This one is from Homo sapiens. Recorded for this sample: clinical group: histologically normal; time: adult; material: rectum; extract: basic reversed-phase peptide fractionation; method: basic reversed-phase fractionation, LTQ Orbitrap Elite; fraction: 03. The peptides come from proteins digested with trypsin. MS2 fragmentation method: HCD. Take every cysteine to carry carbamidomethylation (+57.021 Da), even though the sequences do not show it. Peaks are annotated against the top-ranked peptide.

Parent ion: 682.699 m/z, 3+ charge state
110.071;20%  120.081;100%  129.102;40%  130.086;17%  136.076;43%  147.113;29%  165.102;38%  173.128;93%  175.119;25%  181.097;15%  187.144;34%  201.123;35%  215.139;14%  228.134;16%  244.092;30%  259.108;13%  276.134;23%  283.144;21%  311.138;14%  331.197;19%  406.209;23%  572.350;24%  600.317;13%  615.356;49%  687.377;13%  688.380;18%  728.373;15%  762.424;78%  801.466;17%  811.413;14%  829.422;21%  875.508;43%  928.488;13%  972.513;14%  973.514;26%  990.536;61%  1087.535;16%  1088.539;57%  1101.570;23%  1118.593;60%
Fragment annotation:
- Imm-F, 120.081
- y1-H2O, 129.102
- y1-NH3, 130.086
- y1, 147.113
- int(TV-CO), 173.128
- b2-CH4SO, 181.097
- int(TV), 201.123
- int(VQ), 228.134
- int(QD), 244.092
- y3, 331.197
- b7-H2O++, 406.209
- b5, 600.317
- y6, 615.356
- b6, 728.373
- y7, 762.424
- b7-H2O, 811.413
- b7, 829.422
- y8, 875.508
- b8, 928.488
- y9-NH3, 973.514
- y9, 990.536
- y10-NH3, 1101.570
- y10, 1118.593
Potential peptides:
- M[Oxidation]PKVQQTVQDLFGRAPSK | near certain, 99%
Mods: oxidation on M1
Molecular formula: C89H148N26O27S
Calculated mass: 2045.0728 Da
Share of listed intensity explained: 67%
Source protein: Stress-70 protein, mitochondrial (HSPA9, P38646)
Location: 392-409
Organism: Homo sapiens
Neutral mass: 2045.075 Da